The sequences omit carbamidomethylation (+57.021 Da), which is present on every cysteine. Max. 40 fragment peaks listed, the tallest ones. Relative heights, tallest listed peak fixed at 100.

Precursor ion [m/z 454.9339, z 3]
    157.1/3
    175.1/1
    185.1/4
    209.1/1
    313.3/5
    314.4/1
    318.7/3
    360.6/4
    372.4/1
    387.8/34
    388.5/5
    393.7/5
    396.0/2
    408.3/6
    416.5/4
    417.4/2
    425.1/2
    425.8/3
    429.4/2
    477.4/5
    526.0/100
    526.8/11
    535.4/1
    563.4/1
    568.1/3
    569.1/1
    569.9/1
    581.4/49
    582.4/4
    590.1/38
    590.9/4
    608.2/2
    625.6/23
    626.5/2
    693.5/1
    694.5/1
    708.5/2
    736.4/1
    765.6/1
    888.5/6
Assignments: y3 +LKR 416.5, y6 2+ +GVF 360.6, y7 2+ +A 396.0, y8 2+ +Y 477.4, y8 3+ 318.7, y9 2+ +P 526.0, y10 2+ +Q 590.1, y11 2+ +A 625.6, b2 +LA 185.1, b3 +Q 313.3
Sequences that fit:
  LAQPYAGVFLKR - 99%
Modifications: none | Calculated monoisotopic mass: 1361.7820 Da | Cleavages seen: 7 of 11 | Protein match: Lon protease homolog, mitochondrial (LONP1, A0A8D1J7Z7) | Protein's organism: Sus scrofa | Order not fixed by the main ion series: G7-F9, L10-R12

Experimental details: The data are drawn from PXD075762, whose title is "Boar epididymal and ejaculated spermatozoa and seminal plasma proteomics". Taxon: Sus scrofa domesticus. Recorded for this sample: strain: Pietrain; material: ejaculated spermatozoa; health: mature fertile; fraction: gel band 3; extract: SDS extraction, SDS-PAGE in-gel tryptic digest. Peptides were produced with trypsin as the protease. MS2 spectra: CID, acquired on LTQ Orbitrap Velos. Fragments were measured at unit resolution, so match them within 0.5 m/z.